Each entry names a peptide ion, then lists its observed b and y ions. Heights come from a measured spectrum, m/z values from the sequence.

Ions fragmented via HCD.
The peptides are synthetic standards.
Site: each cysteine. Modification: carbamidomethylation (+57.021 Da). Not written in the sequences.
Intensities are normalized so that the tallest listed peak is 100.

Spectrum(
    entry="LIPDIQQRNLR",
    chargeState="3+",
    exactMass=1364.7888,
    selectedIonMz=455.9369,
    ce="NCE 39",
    peaks=[(175.1190, 95.70, "y1"), (227.1754, 11.96, "b2"), (288.2030, 7.84, "y2"), (402.2459, 6.36, "y3"), (407.7357, 6.65, "y6++"), (439.2551, 4.07, "b4"), (464.2778, 100.00, "y7++"), (521.7913, 64.11, "y8++"), (570.3176, 81.84, "y9++")]
)

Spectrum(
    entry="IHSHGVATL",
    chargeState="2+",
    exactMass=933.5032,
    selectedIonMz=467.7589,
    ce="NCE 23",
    peaks=[(132.1019, 18.55, "y1"), (233.1496, 45.95, "y2"), (251.1503, 15.44, "b2"), (266.6350, 0.78, "b5++"), (304.1867, 8.91, "y3"), (316.1692, 11.45, "b6++"), (338.1823, 2.10, "b3"), (342.6874, 0.86, "y7++"), (351.6877, 44.41, "b7++"), (402.2116, 100.00, "b8++"), (403.2551, 0.34, "y4"), (411.2169, 27.78, "y8++"), (460.2766, 1.84, "y5"), (475.2412, 4.87, "b4"), (532.2626, 4.00, "b5"), (597.3355, 0.92, "y6"), (631.3311, 28.00, "b6"), (684.3675, 21.11, "y7"), (702.3682, 43.38, "b7"), (803.4158, 11.38, "b8"), (821.4265, 6.18, "y8")]
)

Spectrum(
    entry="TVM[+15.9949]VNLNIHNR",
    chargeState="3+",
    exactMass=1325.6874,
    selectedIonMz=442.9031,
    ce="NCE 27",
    peaks=[(175.1190, 10.27, "y1"), (201.1234, 45.61, "b2"), (213.6140, 5.51, "y3++"), (270.1561, 3.87, "y4++"), (289.1619, 28.17, "y2"), (327.1775, 3.77, "y5++"), (348.1588, 8.70, "b3"), (383.7196, 10.47, "y6++"), (426.2208, 64.79, "y3"), (440.7410, 28.34, "y7++"), (490.2752, 31.47, "y8++"), (539.3049, 25.78, "y4"), (563.7929, 100.00, "y9++"), (613.3271, 4.12, "y10++"), (653.3478, 53.42, "y5"), (674.3542, 2.43, "b6"), (766.4318, 27.42, "y6"), (880.4748, 57.76, "y7"), (979.5432, 6.33, "y8")]
)

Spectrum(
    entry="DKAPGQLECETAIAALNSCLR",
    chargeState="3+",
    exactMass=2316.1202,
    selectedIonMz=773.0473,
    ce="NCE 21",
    peaks=[(175.1190, 9.44, "y1"), (244.1292, 7.78, "b2"), (288.2030, 4.01, "y2"), (315.1663, 7.95, "b3"), (381.7000, 2.73, "y6++"), (417.2185, 3.41, "y7++"), (448.2337, 9.97, "y3"), (452.7371, 11.74, "y8++"), (509.2791, 13.20, "y9++"), (535.2657, 23.66, "y4"), (544.7977, 2.22, "y10++"), (564.7531, 1.85, "b10++"), (597.2991, 3.89, "b6"), (615.2770, 11.85, "b11++"), (649.3086, 79.64, "y5"), (650.7955, 44.97, "b12++"), (707.3376, 81.15, "b13++"), (710.3832, 2.66, "b7"), (742.8561, 90.72, "b14++"), (762.3927, 63.48, "y6"), (778.3747, 100.00, "b15++"), (833.4298, 80.32, "y7"), (834.9167, 45.58, "b16++"), (839.4258, 3.31, "b8"), (891.9382, 12.50, "b17++"), (904.4669, 76.66, "y8"), (935.4542, 8.31, "b18++"), (1001.9879, 7.97, "y18++"), (1015.4695, 2.49, "b19++"), (1017.5510, 20.30, "y9"), (1072.0116, 3.63, "b20++"), (1088.5881, 5.15, "y10"), (1300.5837, 8.33, "b12"), (1413.6678, 4.03, "b13")]
)

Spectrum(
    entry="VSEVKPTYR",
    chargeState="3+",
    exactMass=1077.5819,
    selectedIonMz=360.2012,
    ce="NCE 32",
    peaks=[(175.1190, 10.13, "y1"), (187.1077, 2.83, "b2"), (268.6450, 4.31, "y4++"), (316.1503, 1.71, "b3"), (332.6925, 4.49, "y5++"), (338.1823, 2.84, "y2"), (382.2267, 1.48, "y6++"), (439.2299, 5.33, "y3"), (490.2640, 6.77, "y8++"), (536.2827, 100.00, "y4"), (664.3777, 21.61, "y5"), (763.4461, 12.74, "y6"), (892.4887, 0.31, "y7")]
)

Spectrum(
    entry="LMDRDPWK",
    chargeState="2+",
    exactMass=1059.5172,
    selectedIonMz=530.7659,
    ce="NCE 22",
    peaks=[(147.1128, 6.26, "y1"), (245.1318, 1.23, "b2"), (333.1921, 2.14, "y2"), (351.1901, 3.46, "y5++"), (360.1588, 1.90, "b3"), (408.7036, 0.63, "y6++"), (430.2449, 80.22, "y3"), (457.7131, 0.77, "b7++"), (474.2238, 1.37, "y7++"), (631.2868, 100.00, "b5"), (701.3729, 2.23, "y5"), (728.3396, 1.40, "b6"), (816.3999, 2.71, "y6"), (914.4189, 13.45, "b7"), (947.4404, 1.26, "y7")]
)

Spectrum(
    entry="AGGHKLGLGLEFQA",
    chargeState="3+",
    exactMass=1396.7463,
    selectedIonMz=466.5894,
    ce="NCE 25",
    peaks=[(129.0659, 5.36, "b2"), (218.1135, 1.61, "y2"), (323.1462, 2.53, "b4"), (396.2298, 2.59, "b9++"), (451.2412, 1.14, "b5"), (452.7718, 17.33, "b10++"), (517.2931, 100.00, "b11++"), (564.3253, 2.10, "b6"), (590.8273, 58.20, "b12++"), (654.8566, 10.44, "b13++"), (734.4308, 3.62, "b8"), (791.4523, 1.59, "b9"), (904.5363, 4.14, "b10"), (1033.5789, 8.55, "b11")]
)

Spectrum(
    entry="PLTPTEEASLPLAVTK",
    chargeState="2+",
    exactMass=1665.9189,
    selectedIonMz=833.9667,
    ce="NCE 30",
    peaks=[(147.1128, 15.84, "y1"), (211.1441, 100.00, "b2"), (248.1605, 35.99, "y2"), (312.1918, 86.62, "b3"), (347.2289, 14.03, "y3"), (418.2660, 13.04, "y4"), (510.2922, 3.89, "b5"), (628.4028, 67.82, "y6"), (629.8481, 2.10, "y12++"), (639.3348, 3.83, "b6"), (678.3745, 47.44, "y13++"), (728.8983, 29.59, "y14++"), (741.4869, 6.98, "y7"), (768.3774, 4.96, "b7"), (828.5189, 22.00, "y8"), (839.4146, 3.73, "b8"), (899.5560, 23.97, "y9"), (926.4465, 3.81, "b9"), (1028.5986, 18.10, "y10"), (1039.5306, 7.37, "b10"), (1157.6412, 14.32, "y11"), (1258.6890, 12.43, "y12"), (1320.7046, 2.70, "b13"), (1355.7417, 77.00, "y13"), (1456.7893, 11.43, "y14")]
)

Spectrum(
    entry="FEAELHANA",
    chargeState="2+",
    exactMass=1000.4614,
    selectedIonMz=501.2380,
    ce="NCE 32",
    peaks=[(204.0979, 7.61, "y2"), (275.1350, 3.19, "y3"), (277.1183, 77.93, "b2"), (348.1554, 9.45, "b3"), (364.1741, 1.96, "b6++"), (412.1939, 47.17, "y4"), (456.7141, 1.35, "b8++"), (477.1980, 1.87, "b4"), (525.2780, 25.81, "y5"), (590.2820, 1.81, "b5"), (654.3206, 16.77, "y6"), (725.3577, 100.00, "y7"), (727.3409, 2.50, "b6"), (798.3781, 2.26, "b7"), (854.4003, 31.03, "y8"), (912.4210, 1.05, "b8")]
)